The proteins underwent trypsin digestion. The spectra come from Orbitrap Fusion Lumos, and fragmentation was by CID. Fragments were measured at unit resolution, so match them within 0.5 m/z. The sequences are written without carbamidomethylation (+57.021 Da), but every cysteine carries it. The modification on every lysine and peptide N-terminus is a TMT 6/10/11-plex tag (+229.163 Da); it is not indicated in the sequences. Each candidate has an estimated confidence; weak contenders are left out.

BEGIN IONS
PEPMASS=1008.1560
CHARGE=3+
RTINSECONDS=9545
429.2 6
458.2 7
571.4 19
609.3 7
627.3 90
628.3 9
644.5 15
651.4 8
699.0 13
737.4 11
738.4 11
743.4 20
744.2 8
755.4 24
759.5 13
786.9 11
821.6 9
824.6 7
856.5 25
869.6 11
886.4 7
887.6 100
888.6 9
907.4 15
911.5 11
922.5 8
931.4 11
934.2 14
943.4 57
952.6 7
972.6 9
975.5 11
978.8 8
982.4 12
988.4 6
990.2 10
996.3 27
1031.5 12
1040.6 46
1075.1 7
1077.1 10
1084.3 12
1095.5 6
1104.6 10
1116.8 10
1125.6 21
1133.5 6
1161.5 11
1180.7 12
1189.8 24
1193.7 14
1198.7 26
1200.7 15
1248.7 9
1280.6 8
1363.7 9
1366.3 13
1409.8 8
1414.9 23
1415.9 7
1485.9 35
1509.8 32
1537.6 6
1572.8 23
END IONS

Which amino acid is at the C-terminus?
Residue: tryptophan (W).

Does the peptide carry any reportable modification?
No, there is none to report.

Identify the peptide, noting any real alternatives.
{"DLLSTQPSETLASSDSFASTQPTHSW": "confident, 99%"}

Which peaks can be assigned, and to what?
y3	429.2
b2	458.2
b3	571.4
y5-18	609.3
y5	627.3
y5 13C	628.3
b10^2+	651.4
y6-18	737.4
y6-17	738.4
y6	755.4
b5	759.5
b13^2+	786.9
b14-18^2+	821.6
y7	856.5
b6-18	869.6
b6	887.6
b6 13C	888.6
b16-18^2+	922.5
b16^2+	931.4
y8	943.4
b17-18^2+	996.3
b18-18^2+	1031.5
b18^2+	1040.6
b19-18^2+	1075.1
b19^2+	1084.3
b20-18^2+	1125.6
y10	1161.5
b21-18^2+	1189.8
b21^2+	1198.7
b9	1200.7
y11	1248.7
y12	1363.7
b24^2+	1366.3
b25^2+	1409.8
b11	1414.9
b11 13C	1415.9
b12	1485.9
y14	1537.6
b13	1572.8

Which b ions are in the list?
b2, b3, b5, b6, b9, b10, b11, b12, b13, b16, b18, b19, b21, b24 and b25.